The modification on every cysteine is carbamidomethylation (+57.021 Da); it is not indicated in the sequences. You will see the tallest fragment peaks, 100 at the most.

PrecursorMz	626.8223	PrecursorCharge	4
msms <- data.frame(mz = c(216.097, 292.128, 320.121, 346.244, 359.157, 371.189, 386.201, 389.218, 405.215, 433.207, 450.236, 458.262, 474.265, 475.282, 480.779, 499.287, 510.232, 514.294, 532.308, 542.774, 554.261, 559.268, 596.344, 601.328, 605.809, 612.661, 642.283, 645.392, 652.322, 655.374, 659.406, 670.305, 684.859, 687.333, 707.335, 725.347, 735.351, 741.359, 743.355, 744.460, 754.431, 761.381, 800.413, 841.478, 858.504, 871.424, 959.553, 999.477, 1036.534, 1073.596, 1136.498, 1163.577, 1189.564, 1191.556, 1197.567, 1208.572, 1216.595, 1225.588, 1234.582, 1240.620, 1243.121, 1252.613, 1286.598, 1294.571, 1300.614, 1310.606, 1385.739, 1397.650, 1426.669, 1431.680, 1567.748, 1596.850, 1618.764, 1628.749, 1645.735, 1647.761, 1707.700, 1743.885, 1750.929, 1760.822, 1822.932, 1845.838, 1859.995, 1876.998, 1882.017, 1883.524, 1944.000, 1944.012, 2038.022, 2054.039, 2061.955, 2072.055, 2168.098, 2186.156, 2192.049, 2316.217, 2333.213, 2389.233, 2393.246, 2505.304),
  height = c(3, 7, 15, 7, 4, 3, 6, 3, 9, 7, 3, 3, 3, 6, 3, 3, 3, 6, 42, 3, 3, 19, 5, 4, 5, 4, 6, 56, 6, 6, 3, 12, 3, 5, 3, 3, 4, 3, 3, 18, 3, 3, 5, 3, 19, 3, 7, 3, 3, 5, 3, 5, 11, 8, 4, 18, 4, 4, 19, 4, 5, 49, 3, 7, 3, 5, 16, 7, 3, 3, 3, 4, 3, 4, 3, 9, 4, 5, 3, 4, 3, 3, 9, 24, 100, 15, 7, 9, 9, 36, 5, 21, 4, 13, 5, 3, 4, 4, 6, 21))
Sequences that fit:
  NGFIQSLK[Formyl]DDPSQSTNVLGEAKK	very low, 10%
  NGFIQSLKDDPSQS[Formyl]TNVLGEAKK	very low, 10%
  NGFIQSLKDDPS[Formyl]QSTNVLGEAKK	very low, 5%
  NGFIQS[Formyl]LKDDPSQSTNVLGEAKK	very low, 5%
The doubt is over which residue is modified.
Fragment assignments for the leading candidate:
645.392 → y6
532.308 → y5
858.504 → y8
744.460 → y7
2186.156 → y20
346.244 → y3
959.553 → y9
386.201 → internal GEAK
475.282 → y4
514.294 → y5-H2O
1225.588 → b11-H2O
2333.213 → y21
1628.749 → b15-H2O
1760.822 → b16
2168.098 → y20-H2O
458.262 → y4-NH3
389.218 → internal FIQ
371.189 → internal LGEA
450.236 → b8-NH3(2+)
841.478 → y8-NH3

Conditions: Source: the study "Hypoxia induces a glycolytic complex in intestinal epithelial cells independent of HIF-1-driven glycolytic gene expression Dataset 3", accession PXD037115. Taxon: Homo sapiens. Recorded for this sample: strain: Caco-2; material: cells. Cleavage enzyme: trypsin. Spectra from Q Exactive. Processing: isotope clusters collapsed and converted to charge 1; other peaks left as measured.